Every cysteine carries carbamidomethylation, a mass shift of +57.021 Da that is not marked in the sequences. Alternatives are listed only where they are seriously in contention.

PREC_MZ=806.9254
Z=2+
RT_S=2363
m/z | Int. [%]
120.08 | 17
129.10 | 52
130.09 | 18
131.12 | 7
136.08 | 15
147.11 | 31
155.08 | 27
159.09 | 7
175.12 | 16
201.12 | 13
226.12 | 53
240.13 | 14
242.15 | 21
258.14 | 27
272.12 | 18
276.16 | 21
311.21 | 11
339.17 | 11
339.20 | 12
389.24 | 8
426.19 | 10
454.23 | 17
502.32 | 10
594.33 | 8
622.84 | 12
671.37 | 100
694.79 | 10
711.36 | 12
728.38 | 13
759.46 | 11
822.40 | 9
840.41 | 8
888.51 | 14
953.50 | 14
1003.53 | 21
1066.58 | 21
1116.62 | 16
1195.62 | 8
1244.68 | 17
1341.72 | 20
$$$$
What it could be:
1. (+43.01)-DLPGALDEKELIEK	confident, 99%
Modifications: carbamylation on the N-terminus
Error: +0.4 ppm
Share of listed intensity explained: 71%
Cleavages seen: 11 of 13
Source protein: ADP-ribosylation factor-like protein 8A (ARL8A, Q96BM9)
Location: 133-146
Taxon: Homo sapiens
Peak annotations:
| m/z | ion |
|---|---|
| 129.10 | y(1)-H2O |
| 130.09 | y(1)-NH3 |
| 147.11 | y(1) |
| 155.08 | internal-PG |
| 226.12 | internal-PGA |
| 242.15 | internal-GAL |
| 258.14 | y(2)-H2O |
| 272.12 | b(2) |
| 276.16 | y(2) |
| 389.24 | y(3) |
| 426.19 | b(4) |
| 454.23 | internal-PGALD |
| 502.32 | y(4) |
| 594.33 | y(10)²⁺ |
| 622.84 | y(11)²⁺ |
| 671.37 | y(12)²⁺ |
| 759.46 | y(6) |
| 888.51 | y(7) |
| 1003.53 | y(8) |
| 1116.62 | y(9) |
| 1244.68 | y(11) |
| 1341.72 | y(12) |

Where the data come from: Sample species: Homo sapiens. Conditions of this sample: material: lung tissue; clinical group: lung squamous cell carcinoma tumor; method: label-free LC-MS/MS, Q Exactive, basic reversed-phase fractionation; fraction: bRPLC fraction 02. enzyme=trypsin. Method used for fragmentation: HCD.